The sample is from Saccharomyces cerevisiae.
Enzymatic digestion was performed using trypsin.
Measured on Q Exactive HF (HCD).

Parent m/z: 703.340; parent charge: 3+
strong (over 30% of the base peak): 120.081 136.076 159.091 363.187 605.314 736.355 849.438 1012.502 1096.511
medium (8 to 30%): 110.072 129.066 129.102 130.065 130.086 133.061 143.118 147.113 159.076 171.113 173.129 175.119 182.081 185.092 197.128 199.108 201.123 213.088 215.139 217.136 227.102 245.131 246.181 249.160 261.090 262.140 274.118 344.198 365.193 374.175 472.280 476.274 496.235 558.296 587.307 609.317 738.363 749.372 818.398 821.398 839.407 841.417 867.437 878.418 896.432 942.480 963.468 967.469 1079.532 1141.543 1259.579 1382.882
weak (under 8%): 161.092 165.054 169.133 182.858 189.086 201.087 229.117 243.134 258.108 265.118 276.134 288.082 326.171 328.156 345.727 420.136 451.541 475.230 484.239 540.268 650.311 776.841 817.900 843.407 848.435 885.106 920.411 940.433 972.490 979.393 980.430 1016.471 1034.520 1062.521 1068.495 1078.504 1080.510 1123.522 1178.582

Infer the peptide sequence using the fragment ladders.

The 3+ precursor at m/z 703.340 corresponds to a neutral mass of 2106.998 Da.

y series, reading in from the C-terminus, initial value water plus a proton (19.018):
y1 147.113: +128.095 = K
y2 262.140: +115.027 = D
y3 363.187: +101.047 = T
y4 476.274: +113.087 = L/I
y5 605.314: +129.040 = E
y6 736.355: +131.041 = M
y7 849.438: +113.083 = L/I
y8 1012.502: +163.064 = Y
y9 1141.543: +129.041 = E
Mass difference, last y ion to MH+: 966.46 = an unassigned stretch

b series, reading in from the N-terminus, initial value a proton (1.007):
b? 365.193: +364.186 = an unassigned stretch
b? 496.235: +131.042 = M
b? 609.317: +113.082 = L/I
b? 738.363: +129.046 = E
b? 839.407: +101.044 = T
b? 896.432: +57.025 = G
b? 967.469: +71.037 = A
b? 1096.511: +129.042 = E
b? 1259.579: +163.068 = Y

The steps fix [364.186]MLETGAEYLMELTDK, where a mass stands for residues that they leave open. Mass does not tell L from I, so L stands for either.

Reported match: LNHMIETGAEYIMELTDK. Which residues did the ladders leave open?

Gap 364.186 -> LNH (364.186)
The peptide's calculated mass is 2106.997 Da.

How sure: 99%
Assigned peaks: 110.072 -> H immonium, 129.066 -> internal GA, 129.102 -> y1-H2O, 130.086 -> y1-NH3, 136.076 -> Y immonium, 147.113 -> y1, 159.076 -> internal TG, 197.128 -> internal LT-H2O, 201.087 -> internal AE, 215.139 -> internal LT, 217.136 -> internal MI-CO, 243.134 -> internal IE, 245.131 -> internal MI, 258.108 -> internal GAE, 261.090 -> internal ME, 262.140 -> y2, 363.187 -> y3, 365.193 -> b3, 374.175 -> internal MIE, 475.230 -> b9-H2O^2+, 476.274 -> y4, 484.239 -> b9^2+, 496.235 -> b4, 587.307 -> y5-H2O, 605.314 -> y5, 609.317 -> b5, 736.355 -> y6, 738.363 -> b6, 821.398 -> b7-H2O, 839.407 -> b7, 849.438 -> y7, 878.418 -> b8-H2O, 896.432 -> b8, 967.469 -> b9, 1012.502 -> y8, 1078.504 -> b10-H2O, 1096.511 -> b10, 1141.543 -> y9, 1259.579 -> b11